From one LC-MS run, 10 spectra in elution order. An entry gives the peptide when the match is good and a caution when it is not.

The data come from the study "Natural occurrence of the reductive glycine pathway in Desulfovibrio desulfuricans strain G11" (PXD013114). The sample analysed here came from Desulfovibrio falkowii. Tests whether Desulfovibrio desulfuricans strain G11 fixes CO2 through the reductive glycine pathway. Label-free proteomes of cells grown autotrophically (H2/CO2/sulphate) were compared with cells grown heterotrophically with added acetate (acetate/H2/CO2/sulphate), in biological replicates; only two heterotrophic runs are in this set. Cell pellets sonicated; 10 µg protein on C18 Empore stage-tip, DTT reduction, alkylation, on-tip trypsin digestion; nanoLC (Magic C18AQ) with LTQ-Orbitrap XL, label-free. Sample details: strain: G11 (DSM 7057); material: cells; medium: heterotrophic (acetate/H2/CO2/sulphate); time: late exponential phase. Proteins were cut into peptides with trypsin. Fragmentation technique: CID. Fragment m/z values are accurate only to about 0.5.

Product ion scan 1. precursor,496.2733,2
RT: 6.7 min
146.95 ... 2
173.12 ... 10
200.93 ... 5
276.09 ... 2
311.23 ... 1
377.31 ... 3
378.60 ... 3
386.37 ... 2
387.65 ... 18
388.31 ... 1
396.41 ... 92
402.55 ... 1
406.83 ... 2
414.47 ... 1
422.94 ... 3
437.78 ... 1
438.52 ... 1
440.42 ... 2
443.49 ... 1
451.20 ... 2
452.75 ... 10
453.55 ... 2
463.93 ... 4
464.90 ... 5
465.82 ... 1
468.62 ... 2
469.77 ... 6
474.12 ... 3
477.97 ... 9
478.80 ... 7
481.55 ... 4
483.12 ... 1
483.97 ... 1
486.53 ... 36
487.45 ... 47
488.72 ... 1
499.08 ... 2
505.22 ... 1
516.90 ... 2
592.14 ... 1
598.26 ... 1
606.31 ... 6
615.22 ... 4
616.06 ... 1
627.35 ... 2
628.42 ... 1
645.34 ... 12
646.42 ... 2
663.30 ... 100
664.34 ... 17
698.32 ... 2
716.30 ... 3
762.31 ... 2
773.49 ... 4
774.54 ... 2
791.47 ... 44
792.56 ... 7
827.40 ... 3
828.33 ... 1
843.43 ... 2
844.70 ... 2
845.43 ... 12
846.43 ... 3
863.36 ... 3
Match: SLKGTQTEK [99%]
Mods: none | Chemical formula: C41H74N12O16 | Error: -2.5 ppm
Assignments: a2 = 173.12, b2 = 200.93, y3 = 377.31, b4 = 386.37, y7-18^2 or y7-17^2 = 387.65, y7^2 = 396.41, y8^2 = 452.75, prec-18^2 = 487.45, y5 = 606.31, b6 = 615.22, b6 iso1 = 616.06, y6-18 = 645.34, y6 = 663.30, y6 iso1 = 664.34, b7 = 716.30, y7-18 = 773.49, y7-18 iso1 = 774.54, y7 = 791.47, y7 iso1 = 792.56, b8-18 = 827.40, b8 = 845.43, b8 iso1 = 846.43

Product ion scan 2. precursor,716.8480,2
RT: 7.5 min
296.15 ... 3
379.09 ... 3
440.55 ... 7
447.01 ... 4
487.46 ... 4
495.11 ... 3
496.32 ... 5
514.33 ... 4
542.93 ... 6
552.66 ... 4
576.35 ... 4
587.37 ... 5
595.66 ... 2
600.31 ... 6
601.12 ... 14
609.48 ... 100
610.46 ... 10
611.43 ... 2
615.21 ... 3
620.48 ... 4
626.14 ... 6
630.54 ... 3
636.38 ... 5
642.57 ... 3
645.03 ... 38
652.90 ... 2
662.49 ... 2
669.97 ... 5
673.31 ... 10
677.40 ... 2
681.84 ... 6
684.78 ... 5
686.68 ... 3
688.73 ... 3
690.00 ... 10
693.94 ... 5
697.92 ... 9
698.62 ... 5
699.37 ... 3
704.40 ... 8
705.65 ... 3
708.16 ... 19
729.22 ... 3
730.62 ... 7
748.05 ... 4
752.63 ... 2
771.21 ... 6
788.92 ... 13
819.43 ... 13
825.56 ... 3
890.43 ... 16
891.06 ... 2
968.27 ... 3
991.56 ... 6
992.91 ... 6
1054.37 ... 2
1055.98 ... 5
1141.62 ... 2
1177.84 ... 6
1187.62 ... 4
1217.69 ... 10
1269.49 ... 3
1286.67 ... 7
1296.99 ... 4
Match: SGAPETADKENSVK [99%]
Mods: none | Chemical formula: C58H97N17O25 | Error: -1.9 ppm
Assignments: y9^2 = 496.32, y5 = 576.35, y11^2 = 609.48, y12^2 = 645.03, y13^2 = 673.31, y6 = 704.40, prec-18^2 = 708.16, b8 = 729.22, y7 = 819.43, y8 = 890.43, y9 = 991.56, b12 = 1187.62, y11 = 1217.69, b13-17 = 1269.49, b13 = 1286.67

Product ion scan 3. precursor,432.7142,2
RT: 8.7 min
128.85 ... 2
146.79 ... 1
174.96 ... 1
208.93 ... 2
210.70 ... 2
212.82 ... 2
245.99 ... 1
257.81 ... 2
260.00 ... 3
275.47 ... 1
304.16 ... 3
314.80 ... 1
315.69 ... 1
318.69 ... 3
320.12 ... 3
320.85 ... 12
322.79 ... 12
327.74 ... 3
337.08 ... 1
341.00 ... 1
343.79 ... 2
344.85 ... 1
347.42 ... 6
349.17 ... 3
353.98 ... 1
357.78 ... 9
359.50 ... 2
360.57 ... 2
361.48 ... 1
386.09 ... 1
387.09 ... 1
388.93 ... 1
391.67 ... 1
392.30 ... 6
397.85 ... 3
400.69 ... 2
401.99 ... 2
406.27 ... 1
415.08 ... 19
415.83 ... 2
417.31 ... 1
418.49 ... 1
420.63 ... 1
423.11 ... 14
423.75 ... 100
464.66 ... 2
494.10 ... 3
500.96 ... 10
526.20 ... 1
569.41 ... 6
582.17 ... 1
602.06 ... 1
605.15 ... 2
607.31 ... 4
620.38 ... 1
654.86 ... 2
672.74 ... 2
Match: QELM[Oxidation]TAR [70%]; alternatively another sequence or form [30%]
Assignments: y5^2 = 304.16, prec-18^2 = 423.75, y4 = 494.10, b4-17 = 500.96, y5 = 607.31

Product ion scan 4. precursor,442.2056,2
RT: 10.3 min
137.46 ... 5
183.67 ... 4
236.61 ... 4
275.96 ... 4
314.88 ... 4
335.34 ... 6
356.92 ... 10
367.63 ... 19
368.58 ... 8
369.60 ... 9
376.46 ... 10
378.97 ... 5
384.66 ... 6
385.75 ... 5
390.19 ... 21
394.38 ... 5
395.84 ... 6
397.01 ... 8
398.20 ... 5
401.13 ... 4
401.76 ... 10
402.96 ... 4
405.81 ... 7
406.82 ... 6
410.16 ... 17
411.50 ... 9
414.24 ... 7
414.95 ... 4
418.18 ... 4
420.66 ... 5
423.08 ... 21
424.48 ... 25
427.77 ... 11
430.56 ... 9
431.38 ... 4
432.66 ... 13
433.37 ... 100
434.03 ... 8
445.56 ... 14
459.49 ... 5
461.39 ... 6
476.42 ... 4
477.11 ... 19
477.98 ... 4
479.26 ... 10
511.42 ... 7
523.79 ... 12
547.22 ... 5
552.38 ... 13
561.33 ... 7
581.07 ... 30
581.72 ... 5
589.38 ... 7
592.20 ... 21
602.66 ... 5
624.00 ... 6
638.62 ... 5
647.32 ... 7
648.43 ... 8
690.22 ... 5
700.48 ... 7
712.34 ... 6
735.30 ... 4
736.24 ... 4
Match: QMYASQR [40%]; alternatively another sequence or form [60%]
Assignments: y3 = 390.19, b3 = 423.08, prec-18^2 = 433.37, b4-17 = 477.11, b4-17 iso1 = 477.98, b5 = 581.07

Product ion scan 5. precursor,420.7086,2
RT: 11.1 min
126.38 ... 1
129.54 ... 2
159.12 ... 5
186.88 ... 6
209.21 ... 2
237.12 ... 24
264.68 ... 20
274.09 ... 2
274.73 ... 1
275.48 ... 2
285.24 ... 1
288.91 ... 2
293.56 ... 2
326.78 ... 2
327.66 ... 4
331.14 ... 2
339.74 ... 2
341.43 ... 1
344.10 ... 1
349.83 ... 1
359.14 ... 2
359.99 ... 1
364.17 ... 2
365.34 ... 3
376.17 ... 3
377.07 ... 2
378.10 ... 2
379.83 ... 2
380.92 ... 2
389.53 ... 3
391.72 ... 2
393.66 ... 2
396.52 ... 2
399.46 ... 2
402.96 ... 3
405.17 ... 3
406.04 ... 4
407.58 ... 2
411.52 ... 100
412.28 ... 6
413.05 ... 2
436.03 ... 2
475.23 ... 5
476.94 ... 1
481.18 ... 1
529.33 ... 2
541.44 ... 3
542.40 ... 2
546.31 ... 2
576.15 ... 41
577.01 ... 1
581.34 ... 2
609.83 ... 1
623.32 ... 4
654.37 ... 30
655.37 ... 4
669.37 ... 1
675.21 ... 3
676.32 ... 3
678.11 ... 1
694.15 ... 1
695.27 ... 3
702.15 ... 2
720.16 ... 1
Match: TYTVNDK [25%]; alternatively another sequence or form [75%]
Assignments: a2 = 237.12, b2 = 264.68, y3 = 376.17, prec-18^2 = 411.52, y4 = 475.23, y5 = 576.15, y5 iso1 = 577.01

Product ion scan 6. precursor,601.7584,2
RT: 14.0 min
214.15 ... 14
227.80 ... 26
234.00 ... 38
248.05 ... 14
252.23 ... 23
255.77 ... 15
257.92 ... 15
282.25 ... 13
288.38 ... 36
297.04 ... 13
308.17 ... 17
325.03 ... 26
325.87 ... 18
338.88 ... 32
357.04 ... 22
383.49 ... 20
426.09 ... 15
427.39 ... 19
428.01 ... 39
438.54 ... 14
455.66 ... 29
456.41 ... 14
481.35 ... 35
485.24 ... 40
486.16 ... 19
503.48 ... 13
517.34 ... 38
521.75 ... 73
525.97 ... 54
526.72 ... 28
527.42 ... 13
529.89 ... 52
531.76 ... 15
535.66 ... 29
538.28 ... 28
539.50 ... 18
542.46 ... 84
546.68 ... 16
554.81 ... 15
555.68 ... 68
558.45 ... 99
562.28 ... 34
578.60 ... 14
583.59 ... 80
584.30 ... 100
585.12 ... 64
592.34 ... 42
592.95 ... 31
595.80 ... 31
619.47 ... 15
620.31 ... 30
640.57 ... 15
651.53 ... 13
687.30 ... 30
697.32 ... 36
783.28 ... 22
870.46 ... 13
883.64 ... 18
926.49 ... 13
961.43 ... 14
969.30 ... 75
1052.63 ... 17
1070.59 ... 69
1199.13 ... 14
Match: GPQHYDGDVTN [55%]; alternatively another sequence or form [45%]
Assignments: y2 = 234.00, b9^2 = 485.24, prec-18^2 = 592.95, y6 = 620.31, y7 = 783.28, b8 = 870.46, b9 = 969.30, b10-18 = 1052.63, b10 = 1070.59

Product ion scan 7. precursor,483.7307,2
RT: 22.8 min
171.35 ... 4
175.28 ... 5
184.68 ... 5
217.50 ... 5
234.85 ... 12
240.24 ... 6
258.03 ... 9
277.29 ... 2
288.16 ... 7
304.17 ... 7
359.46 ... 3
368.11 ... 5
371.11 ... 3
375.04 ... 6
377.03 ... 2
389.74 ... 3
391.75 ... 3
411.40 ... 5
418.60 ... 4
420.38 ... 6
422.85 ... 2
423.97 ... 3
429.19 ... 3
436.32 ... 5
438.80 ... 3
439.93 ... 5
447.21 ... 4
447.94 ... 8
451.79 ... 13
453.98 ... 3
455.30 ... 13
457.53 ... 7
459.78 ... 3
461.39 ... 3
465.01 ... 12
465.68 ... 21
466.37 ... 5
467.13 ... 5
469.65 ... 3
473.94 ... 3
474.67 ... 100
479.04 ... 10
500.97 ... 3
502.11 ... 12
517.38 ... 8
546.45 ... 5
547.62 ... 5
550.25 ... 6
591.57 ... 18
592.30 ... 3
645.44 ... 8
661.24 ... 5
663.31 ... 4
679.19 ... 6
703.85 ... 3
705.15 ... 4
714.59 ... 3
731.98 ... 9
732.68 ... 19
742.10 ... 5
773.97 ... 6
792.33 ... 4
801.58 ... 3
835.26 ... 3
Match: SM[Oxidation]SVEELR [95%]
Mods: oxidation on M2 | Chemical formula: C38H67N11O16S | Error: -2.0 ppm
Assignments: b2 = 234.85, y2 = 288.16, b3-18 = 304.17, prec-18^2 = 474.67, b5 = 550.25, y5 = 645.44, b6-18 = 661.24, b6 = 679.19, b7 = 792.33

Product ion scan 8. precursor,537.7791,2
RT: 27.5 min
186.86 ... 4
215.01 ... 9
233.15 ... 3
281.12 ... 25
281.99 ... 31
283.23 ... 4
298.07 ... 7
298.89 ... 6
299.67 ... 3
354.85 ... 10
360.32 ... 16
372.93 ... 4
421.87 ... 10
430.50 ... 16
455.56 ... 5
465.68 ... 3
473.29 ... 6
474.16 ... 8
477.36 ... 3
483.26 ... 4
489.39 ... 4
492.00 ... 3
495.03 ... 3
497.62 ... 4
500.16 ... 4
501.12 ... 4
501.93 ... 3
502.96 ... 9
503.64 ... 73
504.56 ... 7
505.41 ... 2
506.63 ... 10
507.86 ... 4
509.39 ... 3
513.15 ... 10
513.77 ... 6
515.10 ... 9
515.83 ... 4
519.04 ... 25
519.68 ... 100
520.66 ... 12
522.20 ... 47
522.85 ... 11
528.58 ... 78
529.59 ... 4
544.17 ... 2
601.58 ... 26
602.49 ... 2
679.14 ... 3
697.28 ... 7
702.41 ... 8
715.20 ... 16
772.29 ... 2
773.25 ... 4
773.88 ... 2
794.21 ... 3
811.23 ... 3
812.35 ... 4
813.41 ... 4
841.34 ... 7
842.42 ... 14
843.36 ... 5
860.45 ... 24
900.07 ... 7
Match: DVSATGALGQR [99%]
Mods: none | Chemical formula: C43H75N15O17 | Error: -2.7 ppm
Assignments: b2 = 215.01, y3 = 360.32, y9-18^2 = 421.87, y4 = 473.29, b5 = 474.16, b6-18 = 513.15, prec-18^2 = 528.58, y5 = 544.17, y6 = 601.58, y6 iso1 = 602.49, b8-18 = 697.28, y7 = 702.41, b8 = 715.20, b9 = 772.29, y9-18 = 842.42, y9 = 860.45

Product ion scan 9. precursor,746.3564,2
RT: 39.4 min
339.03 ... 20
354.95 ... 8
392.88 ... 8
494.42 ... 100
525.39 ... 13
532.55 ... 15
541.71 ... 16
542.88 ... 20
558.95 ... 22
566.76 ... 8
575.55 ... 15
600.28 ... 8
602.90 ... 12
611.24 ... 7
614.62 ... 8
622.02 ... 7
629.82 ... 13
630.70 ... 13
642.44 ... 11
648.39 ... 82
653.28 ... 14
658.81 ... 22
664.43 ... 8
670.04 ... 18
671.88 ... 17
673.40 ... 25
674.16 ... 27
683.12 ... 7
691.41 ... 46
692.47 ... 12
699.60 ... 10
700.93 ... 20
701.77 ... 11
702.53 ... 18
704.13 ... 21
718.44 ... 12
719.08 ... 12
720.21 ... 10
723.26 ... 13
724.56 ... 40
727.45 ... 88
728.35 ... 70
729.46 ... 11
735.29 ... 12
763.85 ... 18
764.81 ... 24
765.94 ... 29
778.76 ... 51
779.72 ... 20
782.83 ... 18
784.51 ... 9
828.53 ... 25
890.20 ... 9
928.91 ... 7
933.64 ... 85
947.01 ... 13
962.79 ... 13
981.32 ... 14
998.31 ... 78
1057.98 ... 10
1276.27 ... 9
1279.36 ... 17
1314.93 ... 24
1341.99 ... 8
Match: TNNNDPTQIPSYK [45%]; alternatively another sequence or form [55%]
Assignments: y4 = 494.42, y6-17 = 718.44, y6 = 735.29, y8 = 933.64, b9 = 998.31

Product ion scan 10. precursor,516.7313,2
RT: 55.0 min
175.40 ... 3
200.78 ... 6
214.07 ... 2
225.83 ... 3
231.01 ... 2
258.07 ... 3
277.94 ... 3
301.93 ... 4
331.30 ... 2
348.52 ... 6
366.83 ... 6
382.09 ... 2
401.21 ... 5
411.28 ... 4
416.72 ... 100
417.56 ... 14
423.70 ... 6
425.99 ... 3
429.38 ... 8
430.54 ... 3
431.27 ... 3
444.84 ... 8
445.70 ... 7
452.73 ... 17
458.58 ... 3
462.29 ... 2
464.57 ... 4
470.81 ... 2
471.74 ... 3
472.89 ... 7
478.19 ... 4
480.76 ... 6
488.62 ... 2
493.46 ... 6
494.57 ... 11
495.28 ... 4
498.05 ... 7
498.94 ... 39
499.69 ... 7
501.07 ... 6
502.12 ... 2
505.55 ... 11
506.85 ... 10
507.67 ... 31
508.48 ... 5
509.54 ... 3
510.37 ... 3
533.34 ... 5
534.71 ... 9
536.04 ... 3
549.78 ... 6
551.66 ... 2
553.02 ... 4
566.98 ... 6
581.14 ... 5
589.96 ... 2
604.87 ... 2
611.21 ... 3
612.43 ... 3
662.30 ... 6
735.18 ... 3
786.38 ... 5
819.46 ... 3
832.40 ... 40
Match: AEPQDMWR [35%]; alternatively another sequence or form [65%]
Assignments: y6^2 = 416.72, prec-18^2 = 507.67, y6 = 832.40